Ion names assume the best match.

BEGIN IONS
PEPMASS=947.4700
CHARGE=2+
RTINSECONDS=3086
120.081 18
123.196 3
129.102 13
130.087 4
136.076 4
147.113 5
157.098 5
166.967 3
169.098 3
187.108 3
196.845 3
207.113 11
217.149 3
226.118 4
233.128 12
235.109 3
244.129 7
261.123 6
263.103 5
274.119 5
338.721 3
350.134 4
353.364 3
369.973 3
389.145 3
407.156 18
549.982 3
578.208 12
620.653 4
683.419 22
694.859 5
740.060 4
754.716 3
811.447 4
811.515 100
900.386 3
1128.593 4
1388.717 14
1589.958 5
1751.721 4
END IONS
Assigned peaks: 147.113: y1, 811.515: y7, 1128.593: y10, 1388.717: y12, 694.859: y12^2, 157.098: b2, 244.129: b3, 130.087: y1-NH3, 226.118: b3-H2O, 129.102: a2, 207.113: internal SF-CO, 233.128: internal PY-CO, 235.109: internal SF, 261.123: internal PY, 263.103: internal FD, 350.134: internal SFD, 407.156: internal GSFD, 578.208: internal PYSDD, 120.081: immonium F, 136.076: immonium Y
Best match: VGSFDPYSDDPRLGIQK
P(correct): 90%
PTMs: none
Elemental formula: C84H128N22O28
Calculated monoisotopic mass: 1892.9268 Da
Matched intensity: 74%
Bond coverage: 6 of 16
Measured neutral mass: 1892.925 Da

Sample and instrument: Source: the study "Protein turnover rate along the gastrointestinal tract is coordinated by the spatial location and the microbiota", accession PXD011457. The sample comes from Mus musculus. Experimental condition: fraction: SAX fraction pH 3. Proteins were digested with trypsin. Tandem mass spectra were obtained by HCD.